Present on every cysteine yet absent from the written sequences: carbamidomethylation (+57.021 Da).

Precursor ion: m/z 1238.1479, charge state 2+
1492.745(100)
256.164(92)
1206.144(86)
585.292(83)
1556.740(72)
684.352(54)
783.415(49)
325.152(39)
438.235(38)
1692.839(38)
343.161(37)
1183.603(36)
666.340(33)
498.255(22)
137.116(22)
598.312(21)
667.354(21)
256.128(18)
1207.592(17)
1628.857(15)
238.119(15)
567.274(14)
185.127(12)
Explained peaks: 185.127 y1, 256.164 y2, 1556.740 y15, 1692.839 y16, 256.128 b3, 343.161 b4, 585.292 b6, 684.352 b7, 783.415 b8, 1628.857 y16-CH4SO, 238.119 b3-H2O, 325.152 b4-H2O, 438.235 b5-H2O, 567.274 b6-H2O, 666.340 b7-H2O, 1206.144 parent-CH4SO 2+, 498.255 int. PASIE
Putative peptide: SPASIEVVK[+8.0142]PM[+15.9949]EAASAILSQADAR[+10.0083]
Estimated confidence: 90%
Modifications: a heavy SILAC label on K9, oxidation on M11 and a heavy SILAC label on R24
Calculated mass: 2474.2806 Da
Intensity explained: 77%
Backbone bonds with an ion: 8 of 23
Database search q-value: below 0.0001
From protein: Guanine nucleotide-binding protein-like 3 (GNL3, Q9BVP2)
Protein positions: 324-347
Organism: Homo sapiens

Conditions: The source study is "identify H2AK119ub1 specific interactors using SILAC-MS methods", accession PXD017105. Taxonomy: Homo sapiens. Conditions of this sample: strain: HEK293T; material: nuclear extract pull-down; extract: mononucleosome pull-down, in-gel digest; bait: H2AK119ub1 mononucleosome and unmodified H2A mononucleosome mixed. Enzyme: trypsin. Note that the data were acquired on Q Exactive with HCD fragmentation.